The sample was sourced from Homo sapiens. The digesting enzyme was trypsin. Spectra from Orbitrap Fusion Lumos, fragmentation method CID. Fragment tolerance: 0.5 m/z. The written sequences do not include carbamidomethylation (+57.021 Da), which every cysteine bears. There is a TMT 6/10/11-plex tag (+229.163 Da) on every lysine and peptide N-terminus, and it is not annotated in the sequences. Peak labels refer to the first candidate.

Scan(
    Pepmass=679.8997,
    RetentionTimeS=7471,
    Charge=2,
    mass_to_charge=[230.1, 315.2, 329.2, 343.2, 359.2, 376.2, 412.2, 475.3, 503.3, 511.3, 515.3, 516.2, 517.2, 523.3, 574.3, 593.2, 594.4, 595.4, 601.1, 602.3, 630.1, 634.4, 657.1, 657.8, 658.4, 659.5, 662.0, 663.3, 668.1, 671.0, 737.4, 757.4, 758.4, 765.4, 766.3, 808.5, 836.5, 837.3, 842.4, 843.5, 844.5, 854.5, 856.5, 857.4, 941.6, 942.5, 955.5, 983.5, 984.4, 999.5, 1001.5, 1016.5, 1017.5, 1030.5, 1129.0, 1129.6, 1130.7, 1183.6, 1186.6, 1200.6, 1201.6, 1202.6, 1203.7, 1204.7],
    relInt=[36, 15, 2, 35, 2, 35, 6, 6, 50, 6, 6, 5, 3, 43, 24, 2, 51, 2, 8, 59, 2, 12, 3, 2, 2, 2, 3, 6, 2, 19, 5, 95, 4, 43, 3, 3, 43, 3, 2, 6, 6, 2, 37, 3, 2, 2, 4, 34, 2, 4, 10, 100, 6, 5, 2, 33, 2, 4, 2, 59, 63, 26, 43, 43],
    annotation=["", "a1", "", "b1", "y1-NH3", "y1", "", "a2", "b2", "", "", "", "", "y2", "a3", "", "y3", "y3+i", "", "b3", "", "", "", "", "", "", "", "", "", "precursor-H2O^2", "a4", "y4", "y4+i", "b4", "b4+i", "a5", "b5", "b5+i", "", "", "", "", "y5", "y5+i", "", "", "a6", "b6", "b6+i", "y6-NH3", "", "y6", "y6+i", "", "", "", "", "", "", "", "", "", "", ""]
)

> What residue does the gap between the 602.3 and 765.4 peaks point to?
Subtraction gives 163.1, which matches the residue mass of tyrosine (Y) (163.1).

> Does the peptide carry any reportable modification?
Negative.

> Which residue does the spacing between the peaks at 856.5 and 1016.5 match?
The gap is 160.0, which matches cysteine (C) with carbamidomethylation, residue mass 160.0.

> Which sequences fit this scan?
LCVYAFK 99%